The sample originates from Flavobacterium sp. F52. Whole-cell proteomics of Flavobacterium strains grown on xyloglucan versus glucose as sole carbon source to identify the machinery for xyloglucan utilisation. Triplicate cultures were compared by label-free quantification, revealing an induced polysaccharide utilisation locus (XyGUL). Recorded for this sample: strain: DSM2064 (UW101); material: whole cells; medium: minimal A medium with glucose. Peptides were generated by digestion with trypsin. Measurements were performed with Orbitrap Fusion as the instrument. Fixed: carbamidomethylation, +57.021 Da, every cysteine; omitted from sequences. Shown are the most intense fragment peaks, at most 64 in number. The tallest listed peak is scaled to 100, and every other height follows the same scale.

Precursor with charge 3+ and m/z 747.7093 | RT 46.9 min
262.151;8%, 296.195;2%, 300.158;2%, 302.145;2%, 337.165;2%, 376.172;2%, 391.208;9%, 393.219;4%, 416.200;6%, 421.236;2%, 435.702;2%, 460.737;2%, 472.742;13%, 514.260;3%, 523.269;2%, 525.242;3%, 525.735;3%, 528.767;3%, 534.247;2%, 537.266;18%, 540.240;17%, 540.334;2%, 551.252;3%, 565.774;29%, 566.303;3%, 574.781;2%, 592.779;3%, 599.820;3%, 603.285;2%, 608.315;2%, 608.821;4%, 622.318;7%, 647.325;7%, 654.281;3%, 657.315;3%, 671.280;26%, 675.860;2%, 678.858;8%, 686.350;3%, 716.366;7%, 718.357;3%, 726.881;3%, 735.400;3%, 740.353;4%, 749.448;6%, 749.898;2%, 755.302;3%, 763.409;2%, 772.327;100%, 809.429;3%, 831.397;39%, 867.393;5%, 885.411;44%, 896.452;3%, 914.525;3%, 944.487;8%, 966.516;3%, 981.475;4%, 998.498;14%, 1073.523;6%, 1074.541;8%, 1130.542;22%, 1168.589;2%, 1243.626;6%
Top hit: [Delta:H(2)C(2)]-IHNPDLDIEGLLLTMYDSR
P(correct): 60%
Observed mass: 2240.106 Da
Explained peaks: 262.151 is y2; 302.145 is b5++; 391.208 is b3; 416.200 is b7++; 472.742 is b8++; 537.266 is b9++; 540.240 is y4; 565.774 is b10++; 603.285 is b5; 622.318 is b11++; 671.280 is y5; 678.858 is b12++; 716.366 is b6; 726.881 is b13-NH3++; 735.400 is b13++; 755.302 is y6-NH3; 772.327 is y6; 831.397 is b7; 867.393 is y7-H2O; 885.411 is y7; 944.487 is b8; 981.475 is y8-NH3; 998.498 is y8; 1073.523 is b9; 1130.542 is b10; 1168.589 is y10; 1243.626 is b11